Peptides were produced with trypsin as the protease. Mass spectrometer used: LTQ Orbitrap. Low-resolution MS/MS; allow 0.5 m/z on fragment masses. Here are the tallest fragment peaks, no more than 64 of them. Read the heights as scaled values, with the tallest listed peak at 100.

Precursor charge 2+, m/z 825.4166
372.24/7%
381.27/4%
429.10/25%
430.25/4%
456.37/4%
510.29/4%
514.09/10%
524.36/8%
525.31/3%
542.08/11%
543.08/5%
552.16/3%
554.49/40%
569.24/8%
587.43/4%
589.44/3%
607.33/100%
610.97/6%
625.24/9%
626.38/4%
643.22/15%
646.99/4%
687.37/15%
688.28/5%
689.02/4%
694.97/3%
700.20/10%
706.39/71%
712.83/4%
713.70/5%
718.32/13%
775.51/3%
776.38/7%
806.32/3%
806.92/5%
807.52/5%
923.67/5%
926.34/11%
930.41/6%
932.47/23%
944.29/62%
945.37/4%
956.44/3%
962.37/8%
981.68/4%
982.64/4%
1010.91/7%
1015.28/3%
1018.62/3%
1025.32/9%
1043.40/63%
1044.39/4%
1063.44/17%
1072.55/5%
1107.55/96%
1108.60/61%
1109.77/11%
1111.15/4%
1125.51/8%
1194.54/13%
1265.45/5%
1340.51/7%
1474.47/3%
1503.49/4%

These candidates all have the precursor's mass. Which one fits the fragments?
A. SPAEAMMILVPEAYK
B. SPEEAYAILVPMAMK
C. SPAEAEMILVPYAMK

A, i.e. SPAEAMMILVPEAYK. Tally of matched b and y ions: 15 for A, 3 for B and 4 for C.

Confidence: very high
Labelled peaks: 381.27 = y3; 510.29 = y4; 607.33 = y5; 706.39 = y6; 932.47 = y8; 1063.44 = y9; 1194.54 = y10; 1265.45 = y11; 718.32 = b7; 944.29 = b9; 1043.40 = b10; 1340.51 = b13; 1503.49 = b14; 569.24 = b6-18; 700.20 = b7-18; 926.34 = b9-18; 1025.32 = b10-18; 945.37 = b9+i; 1044.39 = b10+i